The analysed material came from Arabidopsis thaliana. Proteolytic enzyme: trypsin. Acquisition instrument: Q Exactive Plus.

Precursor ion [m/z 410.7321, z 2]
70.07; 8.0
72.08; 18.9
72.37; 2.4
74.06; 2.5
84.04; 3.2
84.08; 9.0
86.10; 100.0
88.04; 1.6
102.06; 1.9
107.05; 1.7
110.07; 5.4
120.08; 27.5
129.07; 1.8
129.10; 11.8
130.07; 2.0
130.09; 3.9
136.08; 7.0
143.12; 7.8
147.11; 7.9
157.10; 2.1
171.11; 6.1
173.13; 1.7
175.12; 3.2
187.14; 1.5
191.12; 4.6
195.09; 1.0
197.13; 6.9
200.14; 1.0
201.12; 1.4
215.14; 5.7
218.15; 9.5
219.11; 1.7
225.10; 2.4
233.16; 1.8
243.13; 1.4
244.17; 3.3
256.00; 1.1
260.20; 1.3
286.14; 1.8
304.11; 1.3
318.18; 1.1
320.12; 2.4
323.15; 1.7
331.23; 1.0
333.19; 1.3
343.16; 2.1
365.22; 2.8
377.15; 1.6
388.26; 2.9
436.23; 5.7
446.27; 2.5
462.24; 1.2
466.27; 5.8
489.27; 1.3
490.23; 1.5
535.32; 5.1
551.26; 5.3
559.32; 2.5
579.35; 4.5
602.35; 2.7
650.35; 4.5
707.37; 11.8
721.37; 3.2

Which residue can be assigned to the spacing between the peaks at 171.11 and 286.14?
The separation is 115.03, consistent with aspartate (D) at residue mass 115.03.

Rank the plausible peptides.
  LGDFGLAK - 98%

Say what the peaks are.
imm K-NH3 at 84.08, imm L/I at 86.10, imm D at 88.04, imm F at 120.08, y1-H2O at 129.10, y1-NH3 at 130.09, a2 at 143.12, y1 at 147.11, b2 at 171.11, y2-H2O at 200.14, y2-NH3 at 201.12, y2 at 218.15, b3 at 286.14, int. FGL at 318.18, int. GDF at 320.12, y3 at 331.23, int. GDFG at 377.15, y4 at 388.26, a5 at 462.24, b5 at 490.23, y5 at 535.32, y6 at 650.35, y7 at 707.37

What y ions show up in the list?
y1, y2, y3, y4, y5, y6 and y7.

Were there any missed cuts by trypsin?
No site was missed.